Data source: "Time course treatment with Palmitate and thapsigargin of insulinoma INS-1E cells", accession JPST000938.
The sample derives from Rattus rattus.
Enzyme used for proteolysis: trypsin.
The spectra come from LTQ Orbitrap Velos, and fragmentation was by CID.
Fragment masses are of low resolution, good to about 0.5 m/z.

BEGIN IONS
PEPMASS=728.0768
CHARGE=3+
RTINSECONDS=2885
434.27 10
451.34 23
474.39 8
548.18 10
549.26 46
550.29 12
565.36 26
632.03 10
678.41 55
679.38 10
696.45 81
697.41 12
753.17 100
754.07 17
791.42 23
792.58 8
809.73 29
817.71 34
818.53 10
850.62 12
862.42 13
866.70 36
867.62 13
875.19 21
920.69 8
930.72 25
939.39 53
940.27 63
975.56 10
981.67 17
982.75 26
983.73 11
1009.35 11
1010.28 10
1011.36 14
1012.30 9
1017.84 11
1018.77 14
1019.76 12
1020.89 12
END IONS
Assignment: (itraq8)-EDEIRESVEIINK(itraq8) (99%)
Calculated mass: 2181.2102 Da
Share of listed intensity explained: 58%
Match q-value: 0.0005
Precursor neutral mass: 2181.209 Da
Order not fixed by the main ion series: E3-I4, E6-V8, E9-I10
Marked peaks: 434.27 = b1; 451.34 = y1; 474.39 = b5^2; 549.26 = b2; 550.29 = b2 iso1; 565.36 = y2; 632.03 = b8^2; 678.41 = y3; 679.38 = y3 iso1; 696.45 = y9^2 or b9^2; 753.17 = y10^2 or b10^2; 791.42 = b4; 792.58 = b4 iso1; 809.73 = b11^2; 817.71 = y11^2; 866.70 = b12^2; 875.19 = y12^2; 920.69 = y5